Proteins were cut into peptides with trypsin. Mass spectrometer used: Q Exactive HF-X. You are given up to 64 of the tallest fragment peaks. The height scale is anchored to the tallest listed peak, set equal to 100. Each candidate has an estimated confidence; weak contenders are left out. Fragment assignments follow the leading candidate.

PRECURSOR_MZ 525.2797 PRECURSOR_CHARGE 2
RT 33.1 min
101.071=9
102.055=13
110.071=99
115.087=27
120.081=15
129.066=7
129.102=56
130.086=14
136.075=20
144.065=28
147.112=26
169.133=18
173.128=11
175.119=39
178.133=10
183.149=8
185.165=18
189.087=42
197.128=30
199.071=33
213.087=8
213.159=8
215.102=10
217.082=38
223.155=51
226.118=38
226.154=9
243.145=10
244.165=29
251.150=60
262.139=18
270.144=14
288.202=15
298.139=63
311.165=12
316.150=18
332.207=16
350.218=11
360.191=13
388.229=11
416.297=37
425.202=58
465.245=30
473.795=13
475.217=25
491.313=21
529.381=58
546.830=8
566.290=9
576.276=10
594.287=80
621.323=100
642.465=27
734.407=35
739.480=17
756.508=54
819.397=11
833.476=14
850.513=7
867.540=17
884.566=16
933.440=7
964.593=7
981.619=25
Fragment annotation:
147.11: y1 +K
262.14: y2 +D
425.20: y3 +Y
621.32: y5 +PV
311.17: y5 2+
734.41: y6 +L
833.48: y7 +V
217.08: b2 +DT
316.15: b3 +V
129.10: y1-H2O
130.09: y1-NH3
199.07: b2-H2O
298.14: b3-H2O
189.09: a2
360.19: int(PVY)
475.22: int(PVYD)
136.08: Y immonium
Proposed peptide: DTVLPVYDK [0.99]
Modifications: none | Formula: C48H76N10O16 | Mass error: +0.7 ppm | Explained intensity: 35% | Cleavages seen: 6 of 8 | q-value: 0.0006 | Residues whose order the peaks leave open: D1-T2, P5-V6